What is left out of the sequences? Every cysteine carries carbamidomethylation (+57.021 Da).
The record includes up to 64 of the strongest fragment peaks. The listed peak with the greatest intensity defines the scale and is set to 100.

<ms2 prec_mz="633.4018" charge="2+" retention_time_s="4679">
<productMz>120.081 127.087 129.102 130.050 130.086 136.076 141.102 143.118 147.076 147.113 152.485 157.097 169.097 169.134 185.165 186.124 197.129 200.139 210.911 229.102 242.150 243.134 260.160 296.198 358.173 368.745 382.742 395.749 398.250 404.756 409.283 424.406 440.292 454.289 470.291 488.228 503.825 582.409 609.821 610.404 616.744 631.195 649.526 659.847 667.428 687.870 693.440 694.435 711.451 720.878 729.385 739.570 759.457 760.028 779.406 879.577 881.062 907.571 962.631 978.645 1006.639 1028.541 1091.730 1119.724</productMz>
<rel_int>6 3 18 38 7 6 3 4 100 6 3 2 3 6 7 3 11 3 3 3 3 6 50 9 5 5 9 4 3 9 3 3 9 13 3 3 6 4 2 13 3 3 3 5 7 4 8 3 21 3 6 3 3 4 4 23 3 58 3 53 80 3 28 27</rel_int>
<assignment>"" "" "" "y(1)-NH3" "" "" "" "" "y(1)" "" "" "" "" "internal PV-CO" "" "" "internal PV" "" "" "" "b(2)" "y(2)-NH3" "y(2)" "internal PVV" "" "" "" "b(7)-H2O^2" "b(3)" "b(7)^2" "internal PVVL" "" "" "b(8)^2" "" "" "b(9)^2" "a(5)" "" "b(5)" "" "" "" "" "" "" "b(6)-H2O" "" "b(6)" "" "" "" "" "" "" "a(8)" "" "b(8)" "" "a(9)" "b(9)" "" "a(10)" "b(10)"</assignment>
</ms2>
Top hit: IQRLVTPVVLQ [0.99]
Mods: none | Formula: C58H104N16O15 | Monoisotopic mass: 1264.7867 Da | Explained intensity: 76% | Bonds covered: 8 of 10 | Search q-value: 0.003 | Observed mass: 1264.789 Da | Termini: one end was not made by the enzyme | Order not fixed by the main ion series: I1-Q2, L4-V5

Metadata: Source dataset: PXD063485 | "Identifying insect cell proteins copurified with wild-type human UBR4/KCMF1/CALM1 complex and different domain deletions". The material is from Trichoplusia ni. Sample conditions: strain: High Five cells; material: purified recombinant human UBR4/KCMF1/CALM1 complex with copurified insect proteins; extract: HisTrap affinity and size-exclusion purification. The peptides come from proteins digested with trypsin. Recorded with HCD fragmentation (instrument: Orbitrap Exploris 480).